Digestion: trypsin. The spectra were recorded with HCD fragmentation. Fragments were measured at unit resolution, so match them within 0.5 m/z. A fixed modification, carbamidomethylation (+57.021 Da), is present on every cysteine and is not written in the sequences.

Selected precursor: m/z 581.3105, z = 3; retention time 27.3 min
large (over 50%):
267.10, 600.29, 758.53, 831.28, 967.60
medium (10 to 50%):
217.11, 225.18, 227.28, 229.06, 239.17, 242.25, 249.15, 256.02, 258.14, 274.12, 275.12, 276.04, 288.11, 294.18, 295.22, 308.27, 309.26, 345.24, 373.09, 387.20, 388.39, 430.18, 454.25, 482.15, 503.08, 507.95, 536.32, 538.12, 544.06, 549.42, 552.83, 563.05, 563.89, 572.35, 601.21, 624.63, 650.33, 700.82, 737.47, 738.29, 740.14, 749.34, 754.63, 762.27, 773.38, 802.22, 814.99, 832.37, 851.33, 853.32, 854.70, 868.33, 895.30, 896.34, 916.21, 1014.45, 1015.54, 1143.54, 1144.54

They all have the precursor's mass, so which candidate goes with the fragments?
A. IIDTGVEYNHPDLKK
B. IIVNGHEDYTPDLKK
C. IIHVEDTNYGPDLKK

A, sequence IIDTGVEYNHPDLKK. b and y ions with a match: 15 for A, 7 for B and 7 for C.

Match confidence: 99%
Annotated peaks: 388.39 is y3; 600.29 is y5; 737.47 is y6; 851.33 is y7; 1014.45 is y8; 507.95 is y8^2+; 1143.54 is y9; 572.35 is y9^2+; 650.33 is y11^2+; 700.82 is y12^2+; 758.53 is y13^2+; 814.99 is y14^2+; 227.28 is b2; 258.14 is y2-NH3; 482.15 is b5-H2O; 503.08 is b9^2+ or y4; 601.21 is y5 isotope; 1015.54 is y8 isotope; 1144.54 is y9 isotope